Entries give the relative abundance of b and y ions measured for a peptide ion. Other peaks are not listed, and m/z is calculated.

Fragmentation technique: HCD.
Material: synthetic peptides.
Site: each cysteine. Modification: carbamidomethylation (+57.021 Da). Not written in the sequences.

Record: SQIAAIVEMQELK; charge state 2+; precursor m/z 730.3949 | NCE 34
(147.113;40) (y1)
(216.098;100) (b2)
(260.197;11) (y2)
(329.182;27) (b3)
(400.219;16) (b4)
(517.298;9) (y4)
(648.339;11) (y5)
(777.381;13) (y6)
(876.450;25) (y7)
(989.534;31) (y8)
(1060.571;26) (y9)
(1131.608;38) (y10)

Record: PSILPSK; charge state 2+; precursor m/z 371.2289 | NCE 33
(147.113;18) (y1)
(185.092;29) (b2)
(234.145;27) (y2)
(298.176;18) (b3)
(331.198;100) (y3)
(411.260;7) (b4)
(444.282;15) (y4)
(557.366;3) (y5)
(644.398;9) (y6)

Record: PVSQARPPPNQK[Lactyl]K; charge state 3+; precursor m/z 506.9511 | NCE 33
(147.113;10) (y1)
(197.128;20) (b2)
(284.160;3) (b3)
(320.182;4) (b6++)
(347.229;15) (y2)
(368.709;3) (b7++)
(440.748;3) (y7++)
(554.317;6) (y9++)
(618.346;6) (y10++)
(639.357;6) (b6)
(661.862;100) (y11++)
(686.383;7) (y5)
(711.397;38) (y12++)
(783.436;5) (y6)
(880.489;29) (y7)
(1107.627;2) (y9)

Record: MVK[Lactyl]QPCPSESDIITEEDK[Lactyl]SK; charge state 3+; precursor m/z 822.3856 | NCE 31
(147.113;21) (y1)
(234.145;14) (y2)
(328.675;4) (b5++)
(339.669;3) (y5++)
(431.232;44) (b3)
(434.261;21) (y3)
(511.256;6) (y8++)
(559.291;46) (b4)
(567.798;3) (y9++)
(625.312;4) (y10++)
(656.344;9) (b5)
(678.330;36) (y5)
(807.373;38) (y6)
(816.374;3) (b6)
(825.391;9) (y14++)
(829.892;3) (b14++)
(908.421;100) (y7)
(1017.962;2) (y17++)
(1021.505;61) (y8)
(1134.589;17) (y9)
(1160.022;1) (b19++)
(1249.616;4) (y10)
(1336.648;11) (y11)
(1444.645;1) (b12)
(1465.690;4) (y12)

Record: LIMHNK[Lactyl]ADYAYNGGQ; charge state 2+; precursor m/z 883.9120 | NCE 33
(147.076;100) (y1)
(204.098;36) (y2)
(227.175;8) (b2)
(261.119;28) (y3)
(375.162;31) (y4)
(495.275;16) (b4)
(498.253;11) (b8++)
(538.226;13) (y5)
(579.784;10) (b9++)
(609.318;28) (b5)
(809.434;43) (b6)
(880.471;30) (b7)
(995.498;65) (b8)
(1158.561;50) (b9)
(1229.598;74) (b10)
(1392.662;13) (b11)
(1506.705;9) (b12)

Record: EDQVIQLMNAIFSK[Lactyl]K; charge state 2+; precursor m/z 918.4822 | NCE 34
(147.113;14) (y1)
(245.077;9) (b2)
(347.229;24) (y2)
(373.135;100) (b3)
(434.261;42) (y3)
(472.204;39) (b4)
(581.329;61) (y4)
(585.288;11) (b5)
(694.413;20) (y5)
(713.346;5) (b6)
(765.451;17) (y6)
(826.430;4) (b7)
(879.493;25) (y7)
(1010.534;38) (y8)
(1123.618;33) (y9)
(1251.677;42) (y10)
(1364.761;35) (y11)
(1463.829;4) (y12)

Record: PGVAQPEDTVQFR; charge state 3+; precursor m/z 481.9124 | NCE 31
(155.081;31) (b2)
(175.119;100) (y1)
(254.150;31) (b3)
(322.187;12) (y2)
(325.187;16) (b4)
(383.198;5) (y6++)
(450.246;49) (y3)
(453.246;61) (b5)
(496.246;20) (y8++)
(549.314;28) (y4)
(595.794;1) (y10++)
(650.362;14) (y5)
(679.341;13) (b7)
(765.389;58) (y6)
(894.432;17) (y7)
(895.416;8) (b9)
(991.484;6) (y8)

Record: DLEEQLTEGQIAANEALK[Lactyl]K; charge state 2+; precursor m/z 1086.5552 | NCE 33
(147.113;37) (y1)
(229.118;76) (b2)
(347.229;100) (y2)
(358.161;81) (b3)
(460.313;57) (y3)
(487.203;59) (b4)
(531.350;65) (y4)
(615.262;54) (b5)
(660.393;22) (y5)
(728.346;38) (b6)
(774.436;47) (y6)
(829.394;41) (b7)
(845.473;71) (y7)
(916.510;88) (y8)
(1029.594;63) (y9)
(1157.652;18) (y10)
(1214.674;71) (y11)
(1343.717;33) (y12)
(1444.764;67) (y13)

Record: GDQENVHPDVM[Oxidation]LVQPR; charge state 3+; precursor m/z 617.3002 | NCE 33
(173.056;47) (b2)
(175.119;16) (y1)
(272.172;34) (y2)
(301.114;11) (b3)
(380.213;6) (y6++)
(400.230;56) (y3)
(430.157;4) (b4)
(499.299;66) (y4)
(535.787;28) (y9++)
(546.241;4) (b10++)
(604.316;28) (y10++)
(612.383;67) (y5)
(643.268;5) (b6)
(653.850;3) (y11++)
(710.872;16) (y12++)
(759.418;18) (y6)
(775.393;23) (y13++)
(780.327;4) (b7)
(839.422;5) (y14++)
(858.487;20) (y7)
(973.514;13) (y8)
(1070.566;100) (y9)
(1207.625;5) (y10)

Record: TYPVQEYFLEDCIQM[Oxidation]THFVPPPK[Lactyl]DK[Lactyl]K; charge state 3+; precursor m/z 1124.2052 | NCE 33
(147.113;6) (y1)
(265.118;10) (b2)
(347.229;18) (y2)
(362.171;6) (b3)
(759.425;16) (y5)
(856.477;25) (y6)
(953.530;100) (y7)
(1052.599;9) (y8)
(1336.726;6) (y10)
(1355.122;7) (b22++)

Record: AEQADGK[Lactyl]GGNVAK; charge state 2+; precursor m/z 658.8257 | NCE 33
(147.113;39) (y1)
(201.087;100) (b2)
(218.150;6) (y2)
(273.156;13) (y6++)
(317.218;3) (y3)
(400.183;38) (b4)
(431.261;3) (y4)
(488.283;6) (y5)
(545.304;23) (y6)
(745.420;3) (y7)
(1116.564;38) (y11)
(1170.539;4) (b12)